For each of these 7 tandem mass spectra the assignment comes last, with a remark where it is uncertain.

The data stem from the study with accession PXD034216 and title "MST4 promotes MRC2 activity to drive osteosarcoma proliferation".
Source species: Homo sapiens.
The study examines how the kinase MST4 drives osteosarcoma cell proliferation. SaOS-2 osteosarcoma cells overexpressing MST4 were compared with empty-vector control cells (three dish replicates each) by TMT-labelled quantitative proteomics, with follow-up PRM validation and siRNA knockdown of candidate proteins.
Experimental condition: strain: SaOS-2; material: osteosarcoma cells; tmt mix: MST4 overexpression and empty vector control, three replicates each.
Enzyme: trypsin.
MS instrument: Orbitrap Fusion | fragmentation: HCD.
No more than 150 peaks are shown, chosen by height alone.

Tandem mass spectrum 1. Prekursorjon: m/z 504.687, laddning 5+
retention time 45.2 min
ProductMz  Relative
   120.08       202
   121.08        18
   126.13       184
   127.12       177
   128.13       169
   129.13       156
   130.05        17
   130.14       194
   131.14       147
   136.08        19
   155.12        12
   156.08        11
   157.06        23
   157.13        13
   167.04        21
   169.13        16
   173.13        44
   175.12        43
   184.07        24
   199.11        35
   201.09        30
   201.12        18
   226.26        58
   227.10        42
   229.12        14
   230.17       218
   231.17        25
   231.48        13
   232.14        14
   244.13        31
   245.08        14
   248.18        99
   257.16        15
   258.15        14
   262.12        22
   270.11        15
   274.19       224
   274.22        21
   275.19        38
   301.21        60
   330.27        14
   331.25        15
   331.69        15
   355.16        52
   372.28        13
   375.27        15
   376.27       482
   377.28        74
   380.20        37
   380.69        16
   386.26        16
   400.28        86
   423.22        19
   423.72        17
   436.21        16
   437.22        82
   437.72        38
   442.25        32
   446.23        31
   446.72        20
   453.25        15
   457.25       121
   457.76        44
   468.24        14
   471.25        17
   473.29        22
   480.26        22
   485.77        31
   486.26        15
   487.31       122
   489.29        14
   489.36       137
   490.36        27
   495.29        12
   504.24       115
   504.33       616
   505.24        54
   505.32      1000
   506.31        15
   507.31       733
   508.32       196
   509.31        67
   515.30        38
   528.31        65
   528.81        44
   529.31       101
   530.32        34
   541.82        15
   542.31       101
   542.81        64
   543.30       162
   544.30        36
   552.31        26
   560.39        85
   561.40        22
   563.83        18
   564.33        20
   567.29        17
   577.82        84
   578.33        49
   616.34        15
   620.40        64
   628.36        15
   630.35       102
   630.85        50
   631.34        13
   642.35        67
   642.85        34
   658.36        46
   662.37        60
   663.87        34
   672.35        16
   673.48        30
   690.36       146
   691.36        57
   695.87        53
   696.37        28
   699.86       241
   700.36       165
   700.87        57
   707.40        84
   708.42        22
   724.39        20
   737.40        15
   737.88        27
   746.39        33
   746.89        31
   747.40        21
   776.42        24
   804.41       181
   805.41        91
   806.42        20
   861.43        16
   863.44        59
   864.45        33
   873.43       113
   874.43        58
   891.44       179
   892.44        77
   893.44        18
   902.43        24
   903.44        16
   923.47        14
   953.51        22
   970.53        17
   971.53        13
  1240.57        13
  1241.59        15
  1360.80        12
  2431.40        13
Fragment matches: 376.27 is y1 +K(tmt); 489.36 is y2 +I; 560.39 is y3 +A; 673.48 is y4 +L; 301.21 is b1 +(tmt)-A; 400.28 is b2 +V; 529.31 is b3 +E; 658.36 is b4 +E; 902.43 is b6 +ED; 630.35 is b7++ +K(tmt); 695.87 is b8++ +M; 746.39 is b9++ +T; 923.47 is b12++ +PEQ; 737.88 is b9-NH3++; 372.28 is a2; 874.43 is a6; 355.16 is int PEQ; 468.24 is int PEQL; 230.17 is whole tag; 126.13 is tag reporter; 127.12 is tag reporter; 128.13 is tag reporter; 129.13 is tag reporter; 130.14 is tag reporter; 131.14 is tag reporter; 231.17 is whole tag 13C; 377.28 is y1 13C; 490.36 is y2 13C; 530.32 is b3 13C; 561.40 is y3 13C; 630.85 is b7++ 13C; 631.34 is b7++ 13C2; 696.37 is b8++ 13C; 746.89 is b9++ 13C; 747.40 is b9++ 13C2
Match: (tmt)-AVEEEDK(tmt)MTPEQLAIK(tmt) via the M+1 peak
Match confidence: firm
Also possible: none in contention
Theoretical neutral mass: 2517.3969 Da
Organism: Homo sapiens
Measured neutral mass: 2518.399 Da (M+1 peak)
Residues the ladder does not order: E5-D6, P10-Q12

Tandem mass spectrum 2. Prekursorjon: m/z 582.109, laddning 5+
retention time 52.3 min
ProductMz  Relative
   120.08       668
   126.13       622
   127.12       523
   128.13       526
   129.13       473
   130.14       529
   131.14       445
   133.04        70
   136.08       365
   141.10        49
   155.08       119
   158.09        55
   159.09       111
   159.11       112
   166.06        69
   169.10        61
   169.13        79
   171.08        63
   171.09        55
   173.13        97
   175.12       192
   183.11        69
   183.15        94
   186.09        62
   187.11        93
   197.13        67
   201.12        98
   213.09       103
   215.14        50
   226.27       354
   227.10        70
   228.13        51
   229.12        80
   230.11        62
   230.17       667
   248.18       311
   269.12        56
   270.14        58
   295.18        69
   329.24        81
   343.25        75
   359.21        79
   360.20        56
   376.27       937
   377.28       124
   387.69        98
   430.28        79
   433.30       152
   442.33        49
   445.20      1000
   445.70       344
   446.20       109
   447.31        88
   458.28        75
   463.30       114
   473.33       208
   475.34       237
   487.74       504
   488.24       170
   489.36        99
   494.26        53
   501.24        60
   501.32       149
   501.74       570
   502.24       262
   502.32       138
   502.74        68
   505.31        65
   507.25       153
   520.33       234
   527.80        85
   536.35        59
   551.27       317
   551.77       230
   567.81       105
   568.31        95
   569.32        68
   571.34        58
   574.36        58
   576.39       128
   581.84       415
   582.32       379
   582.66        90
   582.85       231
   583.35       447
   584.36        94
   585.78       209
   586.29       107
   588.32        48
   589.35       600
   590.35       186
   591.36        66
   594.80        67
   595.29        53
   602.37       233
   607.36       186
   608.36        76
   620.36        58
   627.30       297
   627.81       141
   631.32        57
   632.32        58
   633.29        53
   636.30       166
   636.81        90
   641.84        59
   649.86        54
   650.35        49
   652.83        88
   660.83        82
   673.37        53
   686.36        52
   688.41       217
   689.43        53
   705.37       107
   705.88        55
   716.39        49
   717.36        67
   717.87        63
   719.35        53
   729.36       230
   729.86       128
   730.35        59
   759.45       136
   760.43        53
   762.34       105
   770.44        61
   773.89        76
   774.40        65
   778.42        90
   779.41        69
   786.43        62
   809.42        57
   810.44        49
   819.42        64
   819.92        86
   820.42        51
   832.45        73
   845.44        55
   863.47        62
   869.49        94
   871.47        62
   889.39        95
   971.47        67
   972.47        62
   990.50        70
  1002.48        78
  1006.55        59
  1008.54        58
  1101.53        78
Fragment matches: 376.27 is y1 +K(tmt); 463.30 is y2 +S; 520.33 is y3 +G; 589.35 is y4 +S(-h2o); 295.18 is y4++; 688.41 is y5 +V; 759.45 is y6 +A; 716.39 is y13++; 387.69 is b4++; 889.39 is b5 +D; 445.20 is b5++; 1002.48 is b6 +I; 501.74 is b6++; 1101.53 is b7 +V; 551.27 is b7++; 594.80 is b8++ +S; 502.32 is y3-H2O; 571.34 is y4-H2O; 869.49 is y7-H2O; 585.78 is b8-H2O++; 636.30 is b9-H2O++; 729.36 is b11-H2O++; 136.08 is imm. Y; 230.17 is whole tag; 126.13 is tag reporter; 127.12 is tag reporter; 128.13 is tag reporter; 129.13 is tag reporter; 130.14 is tag reporter; 131.14 is tag reporter; 377.28 is y1 13C; 445.70 is b5++ 13C; 446.20 is b5++ 13C2; 502.24 is b6++ 13C; 502.74 is b6++ 13C2; 551.77 is b7++ 13C; 586.29 is b8-H2O++ 13C; 590.35 is y4 13C; 591.36 is y4 13C2; 595.29 is b8++ 13C; 729.86 is b11-H2O++ 13C
Match: (tmt)-YEHDDIVSTVSVLSSGTQAVS(-h2o)GSK(tmt)
Match confidence: speculative
Also possible: (tmt)-YEHDDIVS(-h2o)TVSVLSSGTQAVSGSK(tmt), speculative
Measured neutral mass: 2905.509 Da

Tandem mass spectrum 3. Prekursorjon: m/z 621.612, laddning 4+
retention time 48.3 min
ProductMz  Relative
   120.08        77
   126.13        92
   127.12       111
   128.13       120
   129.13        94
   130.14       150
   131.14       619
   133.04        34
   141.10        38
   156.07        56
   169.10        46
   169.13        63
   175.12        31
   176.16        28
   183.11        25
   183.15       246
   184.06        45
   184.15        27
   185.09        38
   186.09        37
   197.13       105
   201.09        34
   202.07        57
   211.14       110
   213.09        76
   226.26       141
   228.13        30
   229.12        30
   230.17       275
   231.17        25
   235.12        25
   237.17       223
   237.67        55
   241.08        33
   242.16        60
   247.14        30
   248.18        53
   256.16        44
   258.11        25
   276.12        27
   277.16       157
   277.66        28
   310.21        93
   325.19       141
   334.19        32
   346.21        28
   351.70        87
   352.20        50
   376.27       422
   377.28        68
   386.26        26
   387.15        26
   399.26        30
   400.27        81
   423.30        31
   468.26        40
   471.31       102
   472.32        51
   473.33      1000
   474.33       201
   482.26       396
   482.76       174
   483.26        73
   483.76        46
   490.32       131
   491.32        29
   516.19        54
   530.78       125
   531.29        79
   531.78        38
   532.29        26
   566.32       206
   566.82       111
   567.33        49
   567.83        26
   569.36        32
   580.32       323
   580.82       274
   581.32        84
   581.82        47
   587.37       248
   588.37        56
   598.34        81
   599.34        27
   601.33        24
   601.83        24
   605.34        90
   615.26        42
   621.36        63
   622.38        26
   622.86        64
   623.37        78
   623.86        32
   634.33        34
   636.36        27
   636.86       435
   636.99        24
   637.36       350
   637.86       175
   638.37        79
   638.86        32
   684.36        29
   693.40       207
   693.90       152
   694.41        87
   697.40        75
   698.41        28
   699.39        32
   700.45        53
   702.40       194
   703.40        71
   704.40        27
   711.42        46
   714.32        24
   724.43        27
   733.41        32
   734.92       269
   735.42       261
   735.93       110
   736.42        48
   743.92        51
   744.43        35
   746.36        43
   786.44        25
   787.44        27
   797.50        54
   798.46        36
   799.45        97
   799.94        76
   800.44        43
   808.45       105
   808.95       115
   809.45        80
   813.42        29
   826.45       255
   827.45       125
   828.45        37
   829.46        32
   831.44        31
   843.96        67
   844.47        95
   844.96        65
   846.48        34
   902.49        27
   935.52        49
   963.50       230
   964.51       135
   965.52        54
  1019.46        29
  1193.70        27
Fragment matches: 376.27 is y1 +K(tmt); 473.33 is y2 +P; 237.17 is y2++; 587.37 is y3 +N; 700.45 is y4 +L; 399.26 is y5++ +P; 400.27 is b2 +(tmt)-VA; 580.32 is b8++; 636.86 is b9++ +L; 693.40 is b10++ +L; 743.92 is b11++ +T; 808.45 is b12++ +E; 843.96 is b13++ +A; 569.36 is y3-H2O; 1193.70 is y9-H2O; 734.92 is b11-H2O++; 325.19 is int PLN; 230.17 is whole tag; 126.13 is tag reporter; 127.12 is tag reporter; 128.13 is tag reporter; 129.13 is tag reporter; 130.14 is tag reporter; 131.14 is tag reporter; 231.17 is whole tag 13C; 237.67 is y2++ 13C; 377.28 is y1 13C; 474.33 is y2 13C; 580.82 is b8++ 13C; 581.32 is b8++ 13C2; 581.82 is b8++ 13C3; 588.37 is y3 13C; 637.36 is b9++ 13C; 637.86 is b9++ 13C2; 638.37 is b9++ 13C3; 693.90 is b10++ 13C; 694.41 is b10++ 13C2; 735.42 is b11-H2O++ 13C; 735.93 is b11-H2O++ 13C2; 736.42 is b11-H2O++ 13C3; 744.43 is b11++ 13C; 808.95 is b12++ 13C; 809.45 is b12++ 13C2; 844.47 is b13++ 13C; 844.96 is b13++ 13C2
Match: (tmt)-VAPEEH(cam)PILLTEAPLNPK(tmt)
Match confidence: fair
Also possible: none in contention
Measured neutral mass: 2482.419 Da

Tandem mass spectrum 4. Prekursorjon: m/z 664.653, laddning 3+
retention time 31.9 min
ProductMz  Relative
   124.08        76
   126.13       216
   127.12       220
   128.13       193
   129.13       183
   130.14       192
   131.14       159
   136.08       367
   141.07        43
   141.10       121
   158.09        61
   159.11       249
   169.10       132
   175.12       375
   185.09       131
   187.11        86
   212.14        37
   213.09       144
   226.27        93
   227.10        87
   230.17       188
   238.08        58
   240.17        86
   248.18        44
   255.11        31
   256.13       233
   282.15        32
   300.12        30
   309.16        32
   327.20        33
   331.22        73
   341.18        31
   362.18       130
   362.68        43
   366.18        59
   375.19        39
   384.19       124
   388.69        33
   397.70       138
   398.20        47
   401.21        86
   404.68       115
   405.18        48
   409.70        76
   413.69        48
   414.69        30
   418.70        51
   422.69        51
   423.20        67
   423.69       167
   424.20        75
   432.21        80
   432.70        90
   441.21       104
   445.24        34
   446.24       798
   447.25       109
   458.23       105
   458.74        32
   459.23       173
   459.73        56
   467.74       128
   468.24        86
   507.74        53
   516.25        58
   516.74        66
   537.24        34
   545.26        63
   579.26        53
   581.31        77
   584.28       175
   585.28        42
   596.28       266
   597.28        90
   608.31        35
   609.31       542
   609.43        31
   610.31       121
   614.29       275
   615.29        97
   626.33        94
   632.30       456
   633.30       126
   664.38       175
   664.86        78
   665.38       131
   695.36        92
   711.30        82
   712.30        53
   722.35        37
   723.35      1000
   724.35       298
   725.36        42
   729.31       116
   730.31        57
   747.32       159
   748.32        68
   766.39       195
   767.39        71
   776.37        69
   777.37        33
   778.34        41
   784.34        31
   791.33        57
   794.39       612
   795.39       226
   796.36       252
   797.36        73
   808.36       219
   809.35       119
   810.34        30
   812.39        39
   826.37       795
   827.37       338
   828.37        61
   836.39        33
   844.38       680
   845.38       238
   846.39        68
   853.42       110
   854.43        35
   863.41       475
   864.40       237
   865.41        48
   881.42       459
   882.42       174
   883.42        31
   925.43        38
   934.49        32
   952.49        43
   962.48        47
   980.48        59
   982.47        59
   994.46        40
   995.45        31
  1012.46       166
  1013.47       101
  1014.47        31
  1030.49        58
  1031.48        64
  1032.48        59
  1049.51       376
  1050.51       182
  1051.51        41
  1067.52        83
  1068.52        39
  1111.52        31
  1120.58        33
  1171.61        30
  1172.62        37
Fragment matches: 175.12 is y1 +R; 401.21 is y3 +PE; 458.23 is y4 +G; 545.26 is y5 +S; 632.30 is y6 +S; 729.31 is y7 +D(-h2o); 826.37 is y8 +P; 413.69 is y8++; 925.43 is y9 +V; 1012.46 is y10 +S; 331.22 is b1 +(tmt)-T; 446.24 is b2 +D; 609.31 is b3 +Y; 723.35 is b4 +N; 794.39 is b5 +A; 881.42 is b6 +S; 980.48 is b7 +V; 1067.52 is b8 +S; 158.09 is y1-NH3; 384.19 is y3-NH3; 441.21 is y4-NH3; 614.29 is y6-H2O; 711.30 is y7-H2O; 808.36 is y8-H2O; 404.68 is y8-H2O++; 994.46 is y10-H2O; 776.37 is b5-H2O; 863.41 is b6-H2O; 962.48 is b7-H2O; 1049.51 is b8-H2O; 581.31 is a3; 766.39 is a5; 853.42 is a6; 952.49 is a7; 159.11 is int SV-CO; 169.10 is int SV-H2O; 187.11 is int SV; 227.10 is int PE; 136.08 is imm. Y; 230.17 is whole tag; 126.13 is tag reporter; 127.12 is tag reporter; 128.13 is tag reporter; 129.13 is tag reporter; 130.14 is tag reporter; 131.14 is tag reporter; 405.18 is y8-H2O++ 13C; 447.25 is b2 13C; 610.31 is b3 13C; 615.29 is y6-H2O 13C; 633.30 is y6 13C; 724.35 is b4 13C; 730.31 is y7 13C; 767.39 is a5 13C; 777.37 is b5-H2O 13C; 795.39 is b5 13C; 827.37 is y8 13C; 828.37 is y8 13C2; 864.40 is b6-H2O 13C; 865.41 is b6-H2O 13C2; 882.42 is b6 13C; 883.42 is b6 13C2; 1013.47 is y10 13C; 1014.47 is y10 13C2; 1050.51 is b8-H2O 13C; 1051.51 is b8-H2O 13C2; 1068.52 is b8 13C
Match: (tmt)-TDYNASVSVPD(-h2o)SSGPER
Match confidence: tentative
Also possible: (tmt)-TDYNASVSVPDS(-h2o)SGPER, speculative; (tmt)-TDYNASVS(-h2o)VPDSSGPER, speculative
Organism: Homo sapiens
Measured neutral mass: 1990.937 Da

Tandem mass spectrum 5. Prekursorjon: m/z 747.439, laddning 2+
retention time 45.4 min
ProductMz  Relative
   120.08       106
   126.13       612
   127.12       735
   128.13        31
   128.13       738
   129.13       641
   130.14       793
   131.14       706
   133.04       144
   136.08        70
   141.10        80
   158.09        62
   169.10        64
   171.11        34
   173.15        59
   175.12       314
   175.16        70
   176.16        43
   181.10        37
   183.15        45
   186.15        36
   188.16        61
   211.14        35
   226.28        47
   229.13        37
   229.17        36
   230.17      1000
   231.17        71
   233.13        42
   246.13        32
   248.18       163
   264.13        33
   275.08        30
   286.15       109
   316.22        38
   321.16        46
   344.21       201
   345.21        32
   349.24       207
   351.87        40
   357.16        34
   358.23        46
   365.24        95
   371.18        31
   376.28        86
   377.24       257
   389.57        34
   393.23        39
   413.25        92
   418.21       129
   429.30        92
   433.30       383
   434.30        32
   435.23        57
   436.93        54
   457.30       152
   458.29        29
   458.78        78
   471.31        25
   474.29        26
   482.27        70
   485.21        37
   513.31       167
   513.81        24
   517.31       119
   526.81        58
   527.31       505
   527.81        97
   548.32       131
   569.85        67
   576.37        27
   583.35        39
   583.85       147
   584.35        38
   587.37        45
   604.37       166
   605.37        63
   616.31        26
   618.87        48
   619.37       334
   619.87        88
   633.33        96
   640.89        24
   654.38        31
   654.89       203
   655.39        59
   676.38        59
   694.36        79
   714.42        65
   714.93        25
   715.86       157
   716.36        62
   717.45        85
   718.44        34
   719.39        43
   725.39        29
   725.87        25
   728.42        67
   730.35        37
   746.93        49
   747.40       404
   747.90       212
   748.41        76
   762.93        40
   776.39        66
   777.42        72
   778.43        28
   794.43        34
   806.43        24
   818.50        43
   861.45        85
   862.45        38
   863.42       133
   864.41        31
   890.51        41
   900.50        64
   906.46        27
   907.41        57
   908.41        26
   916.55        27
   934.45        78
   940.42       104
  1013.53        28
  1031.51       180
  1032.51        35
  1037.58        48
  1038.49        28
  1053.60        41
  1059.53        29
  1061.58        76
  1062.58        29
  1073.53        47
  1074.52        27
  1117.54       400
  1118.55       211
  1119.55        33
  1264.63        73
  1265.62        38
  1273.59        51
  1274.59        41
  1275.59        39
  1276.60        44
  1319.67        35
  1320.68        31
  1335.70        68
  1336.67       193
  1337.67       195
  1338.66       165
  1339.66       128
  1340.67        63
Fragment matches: 376.28 is y1 +K(tmt); 433.30 is y2 +G; 548.32 is y3 +N(deam); 676.38 is y4 +Q; 777.42 is y5 +T; 890.51 is y6 +L; 1037.58 is y7 +F; 344.21 is b1 +(tmt)-N; 457.30 is b2 +I; 604.37 is b3 +F; 717.45 is b4 +L; 818.50 is b5 +T; 1061.58 is b7 +QN(deam); 316.22 is a1; 429.30 is a2; 576.37 is a3; 120.08 is imm. F; 230.17 is whole tag; 126.13 is tag reporter; 127.12 is tag reporter; 128.13 is tag reporter; 128.13 is tag reporter; 129.13 is tag reporter; 130.14 is tag reporter; 131.14 is tag reporter; 231.17 is whole tag 13C; 434.30 is y2 13C; 605.37 is b3 13C; 778.43 is y5 13C; 1062.58 is b7 13C
Match: (tmt)-NIFLTQN(deam)GK(tmt)
Match confidence: firm
Also possible: none in contention
Theoretical neutral mass: 1492.8655 Da
Organism: Homo sapiens
Measured neutral mass: 1492.863 Da
Residues the ladder does not order: none

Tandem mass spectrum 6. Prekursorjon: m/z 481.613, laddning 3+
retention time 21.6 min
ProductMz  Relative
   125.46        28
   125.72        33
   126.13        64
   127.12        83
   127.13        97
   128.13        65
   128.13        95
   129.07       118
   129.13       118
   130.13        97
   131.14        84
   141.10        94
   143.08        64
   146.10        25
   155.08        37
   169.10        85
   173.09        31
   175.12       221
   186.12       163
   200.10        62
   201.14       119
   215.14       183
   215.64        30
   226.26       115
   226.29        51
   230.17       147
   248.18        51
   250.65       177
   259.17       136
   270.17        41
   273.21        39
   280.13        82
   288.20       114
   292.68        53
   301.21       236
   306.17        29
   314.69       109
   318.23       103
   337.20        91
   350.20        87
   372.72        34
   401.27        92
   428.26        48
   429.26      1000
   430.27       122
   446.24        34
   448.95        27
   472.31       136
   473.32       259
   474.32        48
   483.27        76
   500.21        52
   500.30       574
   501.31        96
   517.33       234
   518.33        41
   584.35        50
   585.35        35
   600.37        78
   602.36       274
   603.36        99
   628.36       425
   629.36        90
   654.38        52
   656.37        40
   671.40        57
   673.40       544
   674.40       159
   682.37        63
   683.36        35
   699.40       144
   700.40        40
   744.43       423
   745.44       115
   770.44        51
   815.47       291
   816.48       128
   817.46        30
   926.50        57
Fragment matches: 175.12 is y1 +R; 446.24 is y3 +DR; 628.36 is y5 +LS(-h2o); 314.69 is y5++; 699.40 is y6 +A; 350.20 is y6++; 770.44 is y7 +A; 602.36 is b4; 673.40 is b5 +A; 744.43 is b6 +A; 815.47 is b7 +A; 306.17 is y5-NH3++; 682.37 is y6-NH3; 584.35 is b4-H2O; 230.17 is whole tag; 126.13 is tag reporter; 127.12 is tag reporter; 127.13 is tag reporter; 128.13 is tag reporter; 128.13 is tag reporter; 129.13 is tag reporter; 130.13 is tag reporter; 131.14 is tag reporter; 585.35 is b4-H2O 13C; 629.36 is y5 13C; 674.40 is b5 13C; 700.40 is y6 13C; 745.44 is b6 13C; 816.48 is b7 13C
Match: (tmt)-SSVVAAALS(-h2o)DRR
Match confidence: fair
Also possible: (tmt)-SSVVAAALSD(-h2o)RR, speculative
Organism: Homo sapiens
Measured neutral mass: 1441.817 Da

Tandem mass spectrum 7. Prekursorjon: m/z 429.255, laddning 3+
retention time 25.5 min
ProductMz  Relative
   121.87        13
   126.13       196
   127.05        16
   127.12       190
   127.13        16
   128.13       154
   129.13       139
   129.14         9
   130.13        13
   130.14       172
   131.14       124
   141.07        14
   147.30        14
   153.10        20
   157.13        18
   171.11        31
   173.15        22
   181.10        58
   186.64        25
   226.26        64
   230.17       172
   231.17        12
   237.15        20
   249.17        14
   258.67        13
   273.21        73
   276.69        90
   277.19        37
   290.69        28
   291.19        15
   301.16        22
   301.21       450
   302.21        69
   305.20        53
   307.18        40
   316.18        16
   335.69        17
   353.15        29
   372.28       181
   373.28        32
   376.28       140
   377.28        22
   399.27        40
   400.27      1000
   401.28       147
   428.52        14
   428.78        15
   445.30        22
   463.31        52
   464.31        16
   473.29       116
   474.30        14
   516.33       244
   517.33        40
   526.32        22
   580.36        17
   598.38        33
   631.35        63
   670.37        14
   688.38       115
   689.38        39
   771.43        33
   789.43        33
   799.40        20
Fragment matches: 376.28 is y1 +K(tmt); 445.30 is y2 +S(-h2o); 516.33 is y3 +A; 258.67 is y3++; 631.35 is y4 +D; 316.18 is y4++; 688.38 is y5 +G; 789.43 is y6 +T; 301.21 is b1 +(tmt)-A; 400.27 is b2 +V; 598.38 is b4 +PT; 307.18 is y4-H2O++; 670.37 is y5-H2O; 335.69 is y5-H2O++; 580.36 is b4-H2O; 273.21 is a1; 372.28 is a2; 141.07 is int AS(-h2o); 230.17 is whole tag; 126.13 is tag reporter; 127.12 is tag reporter; 127.13 is tag reporter; 128.13 is tag reporter; 129.13 is tag reporter; 129.14 is tag reporter; 130.13 is tag reporter; 130.14 is tag reporter; 131.14 is tag reporter; 231.17 is whole tag 13C; 302.21 is b1 13C; 373.28 is a2 13C; 377.28 is y1 13C; 401.28 is b2 13C; 517.33 is y3 13C; 689.38 is y5 13C
Match: (tmt)-AVPTGDAS(-h2o)K(tmt)
Match confidence: tentative
Also possible: (tmt)-AVPTGD(-h2o)ASK(tmt), speculative
Measured neutral mass: 1284.743 Da